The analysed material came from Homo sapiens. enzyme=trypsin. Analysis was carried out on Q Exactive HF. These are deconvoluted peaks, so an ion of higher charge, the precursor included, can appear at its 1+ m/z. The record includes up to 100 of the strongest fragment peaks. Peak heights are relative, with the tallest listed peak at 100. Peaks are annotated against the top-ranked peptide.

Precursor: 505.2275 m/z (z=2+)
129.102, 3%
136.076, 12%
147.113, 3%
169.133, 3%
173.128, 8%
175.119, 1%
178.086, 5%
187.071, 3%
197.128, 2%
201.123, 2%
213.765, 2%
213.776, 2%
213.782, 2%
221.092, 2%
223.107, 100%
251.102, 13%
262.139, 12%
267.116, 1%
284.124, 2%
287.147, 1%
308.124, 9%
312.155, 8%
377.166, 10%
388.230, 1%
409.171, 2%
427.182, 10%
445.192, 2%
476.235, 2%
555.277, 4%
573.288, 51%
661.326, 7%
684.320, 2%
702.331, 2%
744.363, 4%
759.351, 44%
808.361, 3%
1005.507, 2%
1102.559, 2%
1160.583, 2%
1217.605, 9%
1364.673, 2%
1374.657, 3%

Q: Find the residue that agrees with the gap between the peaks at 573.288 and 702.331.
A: The difference is 129.043, which corresponds to glutamate (E), residue mass 129.043.

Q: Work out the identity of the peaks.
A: 147.113 [y1 +K]; 262.139 [y2 +D]; 377.166 [y3 +D]; 476.235 [y4 +V]; 573.288 [y5 +P]; 287.147 [y5++]; 702.331 [y6 +E]; 759.351 [y7 +G]; 251.102 [b2 +SY]; 308.124 [b3 +G]; 129.102 [y1-H2O]; 555.277 [y5-H2O]; 684.320 [y6-H2O]; 223.107 [a2]; 169.133 [internal PV-CO]; 187.071 [internal GE]; 197.128 [internal PV]; 221.092 [internal YG]; 284.124 [internal GEP]; 312.155 [internal PVD]; 427.182 [internal PVDD]; 136.076 [immonium Y]

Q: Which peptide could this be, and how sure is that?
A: SYGEPVDDK
Confidence in the match: near certain, 99%

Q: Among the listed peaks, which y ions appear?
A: y1, y2, y3, y4, y5, y6 and y7.

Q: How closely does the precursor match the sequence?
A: The m/z calculates to 505.2273, so the error is +0.4 ppm.

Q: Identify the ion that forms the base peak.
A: m/z 223.107 is identified as a2, representing the first 2 residues (SY), charge 1+, minus CO.

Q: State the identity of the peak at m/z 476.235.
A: m/z 476.235 is assigned as y4, that is, the last 4 residues (VDDK), charge 1+.